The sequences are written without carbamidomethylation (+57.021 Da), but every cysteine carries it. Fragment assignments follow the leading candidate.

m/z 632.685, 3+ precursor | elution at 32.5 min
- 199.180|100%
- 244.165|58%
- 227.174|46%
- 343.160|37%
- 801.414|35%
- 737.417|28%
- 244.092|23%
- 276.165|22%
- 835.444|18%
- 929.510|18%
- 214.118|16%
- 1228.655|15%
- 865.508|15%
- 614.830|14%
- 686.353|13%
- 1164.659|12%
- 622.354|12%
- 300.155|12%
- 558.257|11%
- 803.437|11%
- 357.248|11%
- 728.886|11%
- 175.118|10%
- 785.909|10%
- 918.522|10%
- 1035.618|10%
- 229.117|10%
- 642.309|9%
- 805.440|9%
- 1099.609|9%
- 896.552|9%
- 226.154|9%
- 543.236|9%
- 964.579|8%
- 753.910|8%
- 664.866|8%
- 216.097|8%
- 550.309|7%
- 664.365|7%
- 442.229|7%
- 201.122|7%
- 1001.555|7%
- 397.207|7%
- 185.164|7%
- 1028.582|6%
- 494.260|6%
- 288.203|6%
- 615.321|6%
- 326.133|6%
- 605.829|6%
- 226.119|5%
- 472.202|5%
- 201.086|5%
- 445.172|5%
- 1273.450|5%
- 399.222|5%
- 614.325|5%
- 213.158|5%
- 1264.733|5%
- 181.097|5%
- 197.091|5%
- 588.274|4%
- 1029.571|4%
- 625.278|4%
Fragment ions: 244.165 y_2+ +PK, 357.248 y_3+ +L, 801.414 y_7+, 929.510 y_8+ +K, 1028.582 y_9+ +V, 1099.609 y_10+ +A, 550.309 y_10++, 1228.655 y_11+ +E, 614.830 y_11++, 664.365 y_12++ +V, 728.886 y_13++ +E, 785.909 y_14++ +N, 835.444 y_15++ +V, 227.174 b_2+ +LI, 226.154 y_2-H2O+, 686.353 y_6-H2O+, 737.417 y_7-CH4SO+, 865.508 y_8-CH4SO+, 964.579 y_9-CH4SO+, 1035.618 y_10-CH4SO+, 1164.659 y_11-CH4SO+, 605.829 y_11-H2O++, 753.910 y_14-CH4SO++, 803.437 y_15-CH4SO++, 199.180 a_2+, 185.164 internal-IV-CO, 201.086 internal-EA, 201.122 internal-EV-CO, 213.158 internal-IV, 214.118 internal-VN, 216.097 internal-NE-CO, 229.117 internal-EV, 244.092 internal-NE, 300.155 internal-VEA, 343.160 internal-VNE, 399.222 internal-VEAV, 442.229 internal-VNEV, 445.172 internal-PM[Oxidation]AE, 472.202 internal-NEVE, 558.257 internal-PM[Oxidation]AEL, 664.866 y_12++ M+1
Possible identities:
  LIVNEVEAVKPM[Oxidation]AELPK (confident, 99%)
PTMs: oxidation on M12 | From protein: L-arabinose isomerase (araA, A5FKW3) | Position in protein: 404-420 | Neutral mass: 1895.033 Da | Order taken from the database: P11-E14, P16-K17

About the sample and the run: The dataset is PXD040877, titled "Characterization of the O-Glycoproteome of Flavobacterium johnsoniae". The sample analysed here came from Flavobacterium johnsoniae UW101. Digestion enzyme: trypsin. Which instrument? Orbitrap Fusion Lumos.